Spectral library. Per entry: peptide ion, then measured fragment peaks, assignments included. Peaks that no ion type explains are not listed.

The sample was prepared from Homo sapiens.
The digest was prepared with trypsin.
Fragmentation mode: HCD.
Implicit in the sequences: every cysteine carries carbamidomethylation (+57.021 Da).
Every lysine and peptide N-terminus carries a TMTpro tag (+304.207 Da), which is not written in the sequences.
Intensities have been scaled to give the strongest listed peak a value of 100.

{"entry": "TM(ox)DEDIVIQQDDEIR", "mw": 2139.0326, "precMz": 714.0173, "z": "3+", "productMz": [158.092, 175.119, 245.077, 271.175, 288.203, 305.213, 360.103, 406.264, 417.245, 443.205, 532.271, 553.297, 604.327, 647.298, 668.326, 758.333, 775.353, 797.364, 848.392, 885.406, 886.390, 903.411, 912.392, 961.477, 1016.499, 1025.476, 1060.544, 1115.559, 1124.547], "rel": [8, 38, 17, 6, 22, 6, 7, 8, 16, 7, 17, 17, 5, 19, 20, 9, 21, 8, 34, 11, 18, 34, 100, 11, 51, 24, 6, 21, 9], "ion": ["y1-NH3", "y1", "DE internal", "y2-NH3", "y2", "tag ion", "DED internal", "b1", "y3", "y7-H2O²⁺", "y4", "b2", "b3-CH4SO", "y5", "b3", "y6-NH3", "y6", "b4", "b5-CH4SO", "y7-H2O", "y7-NH3", "y7", "b5", "b6-CH4SO", "y8", "b6", "b7-CH4SO", "y9", "b7"]}
Estimated probability: 99%

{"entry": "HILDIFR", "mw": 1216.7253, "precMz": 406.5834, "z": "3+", "productMz": [110.071, 112.087, 120.081, 157.108, 158.092, 175.119, 199.180, 201.123, 221.641, 227.175, 229.118, 233.165, 261.159, 278.184, 305.161, 305.216, 322.187, 342.202, 392.239, 414.280, 418.244, 435.271, 442.275, 527.364, 533.270, 550.297, 555.358, 646.356, 663.381, 776.465, 783.465], "rel": [30, 3, 16, 1, 8, 29, 5, 7, 29, 1, 7, 4, 2, 2, 20, 18, 8, 7, 4, 37, 3, 39, 100, 2, 4, 44, 8, 2, 50, 12, 1], "ion": ["imm H", "imm R-NH3", "imm F", "y1-H2O", "y1-NH3", "y1", "IL-CO internal", "LD-CO internal", "b1²⁺", "IL internal", "LD internal", "IF-CO internal", "IF internal", "b2²⁺", "y2-NH3", "tag ion", "y2", "ILD internal", "b4²⁺", "a1", "y3-NH3", "y3", "b1", "a2", "y4-NH3", "y4", "b2", "y5-NH3", "y5", "y6", "b4"]}
Estimated probability: 99%

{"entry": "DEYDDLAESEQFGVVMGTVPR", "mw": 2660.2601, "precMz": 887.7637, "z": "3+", "productMz": [112.087, 120.081, 136.075, 158.092, 175.119, 189.087, 199.071, 201.087, 205.097, 217.082, 231.061, 240.097, 248.139, 255.145, 258.108, 272.172, 276.134, 304.166, 305.216, 327.129, 345.139, 371.240, 387.203, 394.124, 420.242, 472.287, 529.308, 549.284, 660.349, 712.348, 759.417, 827.374, 858.485, 915.506, 942.401, 1027.495, 1055.485, 1062.574, 1126.521, 1173.612, 1190.632, 1227.576, 1255.563, 1319.667, 1324.590, 1342.604, 1406.705, 1471.626, 1535.750], "rel": [2, 15, 22, 2, 17, 5, 7, 8, 2, 9, 4, 5, 2, 13, 4, 27, 4, 2, 8, 3, 6, 5, 3, 2, 9, 4, 21, 17, 23, 11, 28, 13, 8, 47, 100, 3, 32, 28, 25, 5, 13, 2, 18, 5, 3, 3, 7, 5, 3], "ion": ["imm R-NH3", "imm F", "imm Y", "y1-NH3", "y1", "ES-CO internal", "ES-H2O internal", "AE internal", "FG internal", "ES internal", "DD internal", "EQ-H2O internal", "QF-CO internal", "y2-NH3", "EQ internal", "y2", "QF internal", "FGV internal", "tag ion", "SEQ-H2O internal", "SEQ internal", "y3", "GVVM internal", "YDD internal", "b1", "y4", "y5", "b2", "y6", "b3", "y7", "b4", "y8", "y9", "b5", "a6", "b6", "y10", "b7", "y11-NH3", "y11", "a8", "b8", "y12", "b9-H2O", "b9", "y13", "b10", "y14"]}
Estimated probability: 99%

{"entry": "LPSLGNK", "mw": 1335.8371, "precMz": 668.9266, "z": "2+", "productMz": [157.097, 167.081, 185.092, 280.165, 298.176, 305.215, 355.197, 390.305, 418.300, 451.321, 460.281, 469.239, 515.353, 548.339, 565.364, 574.387, 584.372, 602.385, 605.355, 622.386, 687.470, 697.461, 715.468, 735.470, 772.491, 804.489, 822.500, 858.539, 886.530, 901.544, 902.533, 919.553], "rel": [1, 2, 4, 2, 2, 40, 1, 49, 92, 17, 3, 2, 2, 2, 9, 1, 1, 9, 1, 30, 4, 1, 6, 13, 3, 1, 10, 1, 4, 5, 6, 100], "ion": ["PS-CO internal", "PS-H2O internal", "PS internal", "PSL-H2O internal", "PSL internal", "tag ion", "PSLG internal", "a1", "b1", "y1", "y6²⁺", "PSLGN internal", "b2", "y2-NH3", "y2", "a3", "b3-H2O", "b3", "y3-NH3", "y3", "a4", "b4-H2O", "b4", "y4", "b5", "y5-H2O", "y5", "a6", "b6", "y6-H2O", "y6-NH3", "y6"]}
Estimated probability: 99%